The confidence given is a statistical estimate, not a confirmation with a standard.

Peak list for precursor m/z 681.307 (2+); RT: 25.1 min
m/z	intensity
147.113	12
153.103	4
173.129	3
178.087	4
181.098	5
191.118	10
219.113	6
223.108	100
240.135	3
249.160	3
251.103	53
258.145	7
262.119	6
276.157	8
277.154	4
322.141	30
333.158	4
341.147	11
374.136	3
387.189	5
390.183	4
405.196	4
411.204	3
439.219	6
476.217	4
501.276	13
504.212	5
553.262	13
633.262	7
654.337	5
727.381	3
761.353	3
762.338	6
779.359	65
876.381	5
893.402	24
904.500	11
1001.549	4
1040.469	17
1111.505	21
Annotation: y1 +K 147.113, y2 +E 276.157, y3 +Y 439.219, y4 +N 553.262, y6 +PE 779.359, y6++ 390.183, y7 +N 893.402, y8 +F 1040.469, y9 +A 1111.505, b2 +SY 251.103, b3 +A 322.141, y2-H2O 258.145, y6-H2O 761.353, y6-NH3 762.338, y7-NH3 876.381, a2 223.108, int AF-CO 191.118, int AF 219.113, int FN 262.119, int AFN 333.158, int NPE 341.147, int PENY 504.212
Likeliest peptide: SYAFNPENYEK - secure
Monoisotopic mass: 1360.5935 Da
Cleavages seen: 8 of 10
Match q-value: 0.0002
Neutral mass: 1360.599 Da
Order not fixed by the main ion series: S1-Y2, P6-E7

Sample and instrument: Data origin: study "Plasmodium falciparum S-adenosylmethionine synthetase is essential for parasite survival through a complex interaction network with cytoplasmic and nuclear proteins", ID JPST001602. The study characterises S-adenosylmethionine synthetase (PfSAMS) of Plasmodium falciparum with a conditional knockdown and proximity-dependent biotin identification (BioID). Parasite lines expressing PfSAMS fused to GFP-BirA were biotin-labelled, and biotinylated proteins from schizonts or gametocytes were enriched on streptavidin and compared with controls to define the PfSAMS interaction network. Experimental condition: organism: Plasmodium falciparum; strain: NF54; extract: streptavidin pull-down of biotinylated proteins; method: nanoLC-MS/MS Orbitrap Exploris 480 DDA positive mode. The enzyme used for digestion was trypsin. Frag. method: HCD.